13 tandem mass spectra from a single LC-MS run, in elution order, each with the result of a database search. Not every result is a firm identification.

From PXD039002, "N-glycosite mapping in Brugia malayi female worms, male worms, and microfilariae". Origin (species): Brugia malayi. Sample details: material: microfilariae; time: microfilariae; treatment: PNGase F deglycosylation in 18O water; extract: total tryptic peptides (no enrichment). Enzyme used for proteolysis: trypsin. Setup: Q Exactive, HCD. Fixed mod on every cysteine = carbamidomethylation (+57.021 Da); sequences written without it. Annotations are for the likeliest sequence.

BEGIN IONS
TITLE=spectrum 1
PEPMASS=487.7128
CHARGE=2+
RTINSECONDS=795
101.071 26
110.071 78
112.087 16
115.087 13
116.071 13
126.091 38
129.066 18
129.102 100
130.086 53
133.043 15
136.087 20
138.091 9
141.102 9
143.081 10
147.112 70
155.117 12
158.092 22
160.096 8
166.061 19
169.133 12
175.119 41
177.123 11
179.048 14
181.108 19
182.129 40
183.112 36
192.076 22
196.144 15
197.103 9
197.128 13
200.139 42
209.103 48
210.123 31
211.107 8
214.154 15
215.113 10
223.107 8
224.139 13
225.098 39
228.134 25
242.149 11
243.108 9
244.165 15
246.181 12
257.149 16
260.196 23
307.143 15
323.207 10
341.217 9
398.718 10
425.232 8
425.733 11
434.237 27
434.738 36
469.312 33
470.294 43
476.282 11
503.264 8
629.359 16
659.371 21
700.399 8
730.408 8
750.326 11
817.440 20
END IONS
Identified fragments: 147.112 = y1 +K; 307.143 = y2 +C; 503.264 = y4 +PV; 750.326 = y6 +SC; 225.098 = b2 +SH; 129.102 = y1-H2O; 130.086 = y1-NH3; 197.103 = a2; 110.071 = immonium H; 133.043 = immonium C(cam)
Proposed sequence: SHSCPVCK - 50%
Observed mass: 973.411 Da

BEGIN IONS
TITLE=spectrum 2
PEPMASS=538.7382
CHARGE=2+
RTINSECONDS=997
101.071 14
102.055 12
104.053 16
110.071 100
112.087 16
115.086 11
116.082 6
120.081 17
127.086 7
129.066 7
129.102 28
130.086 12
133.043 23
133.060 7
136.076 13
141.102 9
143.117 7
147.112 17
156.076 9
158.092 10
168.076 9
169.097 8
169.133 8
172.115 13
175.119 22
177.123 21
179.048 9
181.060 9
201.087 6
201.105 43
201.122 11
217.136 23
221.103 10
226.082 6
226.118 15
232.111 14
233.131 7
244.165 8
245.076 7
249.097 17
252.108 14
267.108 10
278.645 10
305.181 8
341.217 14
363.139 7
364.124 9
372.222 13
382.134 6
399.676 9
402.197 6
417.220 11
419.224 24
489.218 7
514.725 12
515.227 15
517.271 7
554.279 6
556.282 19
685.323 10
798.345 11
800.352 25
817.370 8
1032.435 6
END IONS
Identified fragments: no ion series assigned
Proposed sequence: no confident match
Observed mass: 1075.462 Da

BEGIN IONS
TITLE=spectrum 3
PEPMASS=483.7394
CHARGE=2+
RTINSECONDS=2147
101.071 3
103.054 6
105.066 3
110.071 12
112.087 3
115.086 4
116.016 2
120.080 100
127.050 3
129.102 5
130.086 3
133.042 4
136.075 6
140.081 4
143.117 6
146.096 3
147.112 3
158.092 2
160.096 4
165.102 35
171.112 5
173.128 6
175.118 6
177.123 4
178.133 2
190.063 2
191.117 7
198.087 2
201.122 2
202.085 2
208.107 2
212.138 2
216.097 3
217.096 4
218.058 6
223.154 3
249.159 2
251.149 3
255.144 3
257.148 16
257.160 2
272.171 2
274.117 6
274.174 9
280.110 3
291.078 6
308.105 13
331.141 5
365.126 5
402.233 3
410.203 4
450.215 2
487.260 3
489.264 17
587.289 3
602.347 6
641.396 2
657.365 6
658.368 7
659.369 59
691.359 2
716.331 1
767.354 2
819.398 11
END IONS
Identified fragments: no ion series assigned
Proposed sequence: unknown
Observed mass: 965.464 Da

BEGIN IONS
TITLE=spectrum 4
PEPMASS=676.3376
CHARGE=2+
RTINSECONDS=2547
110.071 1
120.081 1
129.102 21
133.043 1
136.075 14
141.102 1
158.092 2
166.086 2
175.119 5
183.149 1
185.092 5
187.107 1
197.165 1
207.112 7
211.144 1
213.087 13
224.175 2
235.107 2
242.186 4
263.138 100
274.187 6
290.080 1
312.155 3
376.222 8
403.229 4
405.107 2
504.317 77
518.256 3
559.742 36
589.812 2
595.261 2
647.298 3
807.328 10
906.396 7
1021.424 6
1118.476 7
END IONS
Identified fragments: no ion series assigned
Proposed sequence: unknown
Observed mass: 1350.661 Da
A peptide near this m/z would explain some peaks: YAPDVCEDEVR (2+), giving 175.119 = y1; 235.107 = b2; 274.187 = y2; 403.229 = y3; 518.256 = y4; 647.298 = y5; 807.328 = y6; 906.396 = y7; 1021.424 = y8; 1118.476 = y9

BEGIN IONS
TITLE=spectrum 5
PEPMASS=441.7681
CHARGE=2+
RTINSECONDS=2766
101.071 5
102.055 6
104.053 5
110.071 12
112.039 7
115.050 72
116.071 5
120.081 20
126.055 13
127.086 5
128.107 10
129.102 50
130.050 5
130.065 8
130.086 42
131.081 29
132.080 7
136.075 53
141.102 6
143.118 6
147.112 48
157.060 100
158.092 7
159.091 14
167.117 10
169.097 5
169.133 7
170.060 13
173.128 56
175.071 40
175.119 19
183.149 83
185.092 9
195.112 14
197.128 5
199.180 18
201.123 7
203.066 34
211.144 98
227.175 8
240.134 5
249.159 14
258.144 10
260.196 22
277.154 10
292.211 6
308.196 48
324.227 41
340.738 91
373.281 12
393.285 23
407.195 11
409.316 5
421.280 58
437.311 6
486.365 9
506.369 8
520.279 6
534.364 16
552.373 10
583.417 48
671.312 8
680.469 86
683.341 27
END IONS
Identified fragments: 147.112 = y1 +K; 260.196 = y2 +I; 373.281 = y3 +I; 486.365 = y4 +I; 583.417 = y5 +P; 292.211 = y5++; 680.469 = y6 +P; 340.738 = y6++; 203.066 = b2 +SD; 129.102 = y1-H2O; 130.086 = y1-NH3; 175.071 = a2; 308.196 = PPI internal; 324.227 = PII internal; 421.280 = PPII internal; 437.311 = PIII internal; 534.364 = PPIII internal
Proposed sequence: SDPPIIIK - 95%
Mass error: -0.6 ppm
Backbone bonds with an ion: 6 of 7
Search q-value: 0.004
Observed mass: 881.522 Da
Stretches of unproven order: S1-D2

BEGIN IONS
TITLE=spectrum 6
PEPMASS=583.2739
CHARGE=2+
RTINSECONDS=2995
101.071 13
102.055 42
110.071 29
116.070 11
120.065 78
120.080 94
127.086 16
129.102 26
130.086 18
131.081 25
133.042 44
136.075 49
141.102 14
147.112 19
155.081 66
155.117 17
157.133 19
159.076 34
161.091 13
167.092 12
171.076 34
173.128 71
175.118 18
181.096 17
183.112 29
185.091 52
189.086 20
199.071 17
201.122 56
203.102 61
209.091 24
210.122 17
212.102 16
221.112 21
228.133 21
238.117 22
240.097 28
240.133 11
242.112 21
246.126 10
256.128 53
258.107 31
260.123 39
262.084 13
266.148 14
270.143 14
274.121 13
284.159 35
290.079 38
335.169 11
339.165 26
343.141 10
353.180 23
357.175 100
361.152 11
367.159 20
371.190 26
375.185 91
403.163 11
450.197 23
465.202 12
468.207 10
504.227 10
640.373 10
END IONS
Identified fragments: 120.065 = y1 +T; 221.112 = y2 +T; 375.185 = y4 +PG; 504.227 = y5 +E; 201.122 = b2 +IS; 102.055 = y1-H2O; 203.102 = y2-H2O; 260.123 = y3-H2O; 357.175 = y4-H2O; 183.112 = b2-H2O; 284.159 = b3-H2O; 371.190 = b4-H2O; 173.128 = a2; 238.117 = PGT-H2O internal; 256.128 = PGT internal; 343.141 = SLC-H2O internal; 361.152 = SLC internal; 403.163 = LCE internal; 133.042 = immonium C(cam)
Proposed sequence: ISTSLCEPGTT - 90%
Mass error: -0.0 ppm
Backbone bonds with an ion: 5 of 10
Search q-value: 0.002
Observed mass: 1164.533 Da
Stretches of unproven order: I1-S2, T3-C6, P8-G9

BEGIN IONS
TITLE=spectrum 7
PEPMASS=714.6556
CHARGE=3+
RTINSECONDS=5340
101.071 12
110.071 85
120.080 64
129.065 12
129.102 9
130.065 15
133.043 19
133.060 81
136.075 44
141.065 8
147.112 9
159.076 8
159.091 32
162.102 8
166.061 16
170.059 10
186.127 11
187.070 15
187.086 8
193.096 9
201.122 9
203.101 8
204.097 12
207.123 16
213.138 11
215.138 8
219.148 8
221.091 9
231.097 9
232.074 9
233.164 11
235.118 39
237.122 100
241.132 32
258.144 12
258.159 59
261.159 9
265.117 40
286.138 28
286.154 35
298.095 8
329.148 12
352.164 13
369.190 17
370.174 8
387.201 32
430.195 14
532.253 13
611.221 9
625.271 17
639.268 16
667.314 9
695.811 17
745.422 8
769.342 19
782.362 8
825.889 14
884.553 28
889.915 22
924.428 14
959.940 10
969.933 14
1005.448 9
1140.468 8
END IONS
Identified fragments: no ion series assigned
Proposed sequence: no reliable match
Observed mass: 2140.945 Da

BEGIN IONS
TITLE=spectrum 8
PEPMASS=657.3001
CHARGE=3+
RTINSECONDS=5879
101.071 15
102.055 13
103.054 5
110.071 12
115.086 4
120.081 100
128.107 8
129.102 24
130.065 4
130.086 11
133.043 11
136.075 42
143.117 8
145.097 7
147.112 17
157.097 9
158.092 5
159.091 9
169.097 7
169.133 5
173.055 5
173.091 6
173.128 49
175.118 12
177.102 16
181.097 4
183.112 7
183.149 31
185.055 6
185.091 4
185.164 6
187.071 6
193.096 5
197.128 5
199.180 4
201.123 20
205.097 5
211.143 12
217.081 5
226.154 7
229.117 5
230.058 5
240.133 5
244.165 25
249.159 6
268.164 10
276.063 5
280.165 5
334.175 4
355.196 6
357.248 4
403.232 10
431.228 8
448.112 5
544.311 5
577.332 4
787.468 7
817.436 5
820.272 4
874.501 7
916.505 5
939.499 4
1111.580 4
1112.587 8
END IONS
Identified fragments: 147.112 = y1 +K; 244.165 = y2 +P; 357.248 = y3 +I; 577.332 = y5 +GY; 787.468 = y7 +PI; 874.501 = y8 +S; 276.063 = b2 +CD; 448.112 = b4 +GD; 820.272 = b8; 129.102 = y1-H2O; 130.086 = y1-NH3; 226.154 = y2-H2O; 133.043 = a1; 268.164 = PIG internal; 334.175 = IGY internal; 355.196 = SPIG internal; 431.228 = PIGY internal; 544.311 = PIGYI internal; 102.055 = immonium E; 120.081 = immonium F; 136.075 = immonium Y
Proposed sequence: CDGDDSIGFESPIGYIPK - 99%
Mass error: +0.5 ppm
Backbone bonds with an ion: 9 of 17
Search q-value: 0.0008
Observed mass: 1968.878 Da
Stretches of unproven order: C1-D2, G3-D4, D5-G8, F9-E10, P12-I13, G14-Y15

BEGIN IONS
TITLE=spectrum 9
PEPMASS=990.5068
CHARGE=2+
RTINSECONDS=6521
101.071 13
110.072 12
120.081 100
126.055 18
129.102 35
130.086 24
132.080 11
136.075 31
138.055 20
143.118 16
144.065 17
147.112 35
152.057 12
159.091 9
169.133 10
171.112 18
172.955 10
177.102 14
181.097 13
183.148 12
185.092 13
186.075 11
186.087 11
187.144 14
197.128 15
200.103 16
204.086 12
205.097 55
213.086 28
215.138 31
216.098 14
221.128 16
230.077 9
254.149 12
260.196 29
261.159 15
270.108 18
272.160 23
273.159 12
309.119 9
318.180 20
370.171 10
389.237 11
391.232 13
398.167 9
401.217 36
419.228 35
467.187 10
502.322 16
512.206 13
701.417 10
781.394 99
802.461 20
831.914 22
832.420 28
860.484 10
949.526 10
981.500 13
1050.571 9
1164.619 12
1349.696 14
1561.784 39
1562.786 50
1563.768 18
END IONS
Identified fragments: 147.112 = y1 +K; 260.196 = y2 +L; 389.237 = y3 +E; 502.322 = y4 +L; 701.417 = y6 +AQ; 802.461 = y7 +T; 949.526 = y8 +F; 1050.571 = y9 +T; 1164.619 = y10 +N; 1349.696 = y13 +GGA; 1561.784 = y15 +PD; 781.394 = y15++; 831.914 = y16++ +T; 205.097 = b2 +FG; 318.180 = b3 +L; 419.228 = b4 +T; 129.102 = y1-H2O; 130.086 = y1-NH3; 401.217 = b4-H2O; 177.102 = a2; 391.232 = a4; 981.500 = precursor-H2O++; 143.118 = GL-CO internal; 171.112 = GL internal; 185.092 = PD-CO internal; 186.087 = AN internal; 187.144 = LT-CO internal; 197.128 = LT-H2O internal; 200.103 = AQ internal; 213.086 = PD internal; 215.138 = LT internal; 216.098 = NT internal; 230.077 = DGG internal; 254.149 = GLT-H2O internal; 270.108 = PDG internal; 272.160 = GLT internal; 398.167 = PDGGA internal; 512.206 = PDGGAN internal; 101.071 = immonium Q; 120.081 = immonium F; 832.420 = y16++ 13C; 1562.786 = y15 13C
Proposed sequence: FGLTPDGGANTFTAQLELK - 99%
Mass error: -0.5 ppm
Backbone bonds with an ion: 13 of 18
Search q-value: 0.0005
Observed mass: 1978.999 Da
Stretches of unproven order: F1-G2, P5-D6, G7-A9, A14-Q15

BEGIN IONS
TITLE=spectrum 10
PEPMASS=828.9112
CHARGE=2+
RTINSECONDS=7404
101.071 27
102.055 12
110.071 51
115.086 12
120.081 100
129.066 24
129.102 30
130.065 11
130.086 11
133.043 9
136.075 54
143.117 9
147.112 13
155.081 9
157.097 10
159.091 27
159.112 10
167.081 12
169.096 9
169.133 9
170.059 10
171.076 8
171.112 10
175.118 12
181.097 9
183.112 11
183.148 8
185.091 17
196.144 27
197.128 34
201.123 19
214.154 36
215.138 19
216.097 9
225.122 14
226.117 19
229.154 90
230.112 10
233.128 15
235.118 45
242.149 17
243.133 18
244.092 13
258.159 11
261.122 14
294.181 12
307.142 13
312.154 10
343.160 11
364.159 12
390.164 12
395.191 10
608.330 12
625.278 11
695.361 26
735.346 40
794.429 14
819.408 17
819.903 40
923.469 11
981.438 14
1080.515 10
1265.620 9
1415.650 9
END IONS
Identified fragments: 147.112 = y1 +K; 294.181 = y2 +F; 625.278 = y5 +SDE; 981.438 = y8 +NEI; 1080.515 = y9 +V; 1415.650 = y12 +STF; 242.149 = b2 +QI; 129.102 = y1-H2O; 130.086 = y1-NH3; 225.122 = b2-NH3; 312.154 = b3-NH3; 101.071 = a1; 214.154 = a2; 819.903 = precursor-H2O++; 343.160 = VNE internal; 102.055 = immonium E; 120.081 = immonium F
Proposed sequence: QISTFVNEISDEFK - 85%
Mass error: +2.2 ppm
Backbone bonds with an ion: 6 of 13
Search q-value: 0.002
Observed mass: 1655.808 Da
Stretches of unproven order: Q1-I2, S3-F5, N7-I9, S10-E12

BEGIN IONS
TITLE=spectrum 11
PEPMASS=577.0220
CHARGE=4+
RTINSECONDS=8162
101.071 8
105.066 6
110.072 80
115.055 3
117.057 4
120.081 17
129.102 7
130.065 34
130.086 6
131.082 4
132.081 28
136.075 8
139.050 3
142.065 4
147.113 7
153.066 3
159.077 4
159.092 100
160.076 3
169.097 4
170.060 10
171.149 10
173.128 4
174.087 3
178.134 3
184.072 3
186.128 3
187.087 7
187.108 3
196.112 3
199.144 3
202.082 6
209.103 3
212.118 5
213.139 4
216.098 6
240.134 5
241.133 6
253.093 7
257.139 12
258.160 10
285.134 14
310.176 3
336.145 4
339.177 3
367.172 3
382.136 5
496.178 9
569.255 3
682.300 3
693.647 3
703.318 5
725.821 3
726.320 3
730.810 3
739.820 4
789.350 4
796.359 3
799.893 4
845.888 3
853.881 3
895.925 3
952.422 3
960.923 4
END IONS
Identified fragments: no ion series assigned
Proposed sequence: unidentified
Observed mass: 2304.059 Da

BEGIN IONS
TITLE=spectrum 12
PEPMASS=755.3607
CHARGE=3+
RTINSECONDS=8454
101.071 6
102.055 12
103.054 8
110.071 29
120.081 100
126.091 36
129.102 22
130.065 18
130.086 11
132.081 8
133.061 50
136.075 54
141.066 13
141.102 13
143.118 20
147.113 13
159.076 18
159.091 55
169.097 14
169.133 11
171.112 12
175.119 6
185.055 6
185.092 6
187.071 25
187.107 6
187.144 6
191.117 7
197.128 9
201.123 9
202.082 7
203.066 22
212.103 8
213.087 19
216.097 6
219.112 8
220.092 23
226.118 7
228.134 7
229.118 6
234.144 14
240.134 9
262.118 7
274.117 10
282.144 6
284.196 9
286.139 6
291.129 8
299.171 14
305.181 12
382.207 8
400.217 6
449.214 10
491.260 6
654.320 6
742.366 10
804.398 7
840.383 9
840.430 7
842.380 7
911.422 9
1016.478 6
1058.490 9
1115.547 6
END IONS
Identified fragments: no ion series assigned
Proposed sequence: unidentified
Observed mass: 2263.060 Da
A peptide near this m/z would explain some peaks: GEVSGIGIFNTEFAADYWASK (3+), giving 147.113 = y1; 187.071 = b2; 234.144 = y2; 286.139 = b3; 305.181 = y3; 491.260 = y4; 654.320 = y5; 911.422 = y8; 1058.490 = y9

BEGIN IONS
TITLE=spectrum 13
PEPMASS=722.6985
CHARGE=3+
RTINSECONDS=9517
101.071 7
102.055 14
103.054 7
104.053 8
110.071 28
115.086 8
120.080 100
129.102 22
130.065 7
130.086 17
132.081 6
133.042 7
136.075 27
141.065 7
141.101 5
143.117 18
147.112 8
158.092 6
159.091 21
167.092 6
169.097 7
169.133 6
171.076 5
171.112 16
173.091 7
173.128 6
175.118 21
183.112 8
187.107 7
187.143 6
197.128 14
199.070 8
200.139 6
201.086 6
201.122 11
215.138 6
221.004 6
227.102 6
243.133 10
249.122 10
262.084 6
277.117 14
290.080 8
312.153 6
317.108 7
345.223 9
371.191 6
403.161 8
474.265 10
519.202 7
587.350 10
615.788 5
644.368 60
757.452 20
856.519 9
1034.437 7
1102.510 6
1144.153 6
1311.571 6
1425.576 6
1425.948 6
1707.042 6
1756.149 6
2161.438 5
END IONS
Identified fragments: 175.118 = y1 +R; 345.223 = y3 +AV; 474.265 = y4 +E; 587.350 = y5 +I; 644.368 = y6 +G; 757.452 = y7 +L; 856.519 = y8 +V; 519.202 = b5; 1034.437 = b9; 158.092 = y1-NH3; 317.108 = SND internal; 371.191 = GIEA internal; 403.161 = ICE internal; 102.055 = immonium E; 120.080 = immonium F; 133.042 = immonium C(cam)
Proposed sequence: TTSNDICEIFEVLGIEAVR - 99%
Mass error: +2.9 ppm
Backbone bonds with an ion: 9 of 18
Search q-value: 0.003
Observed mass: 2165.074 Da
Stretches of unproven order: T1-D5, I6-I9, F10-E11, A17-V18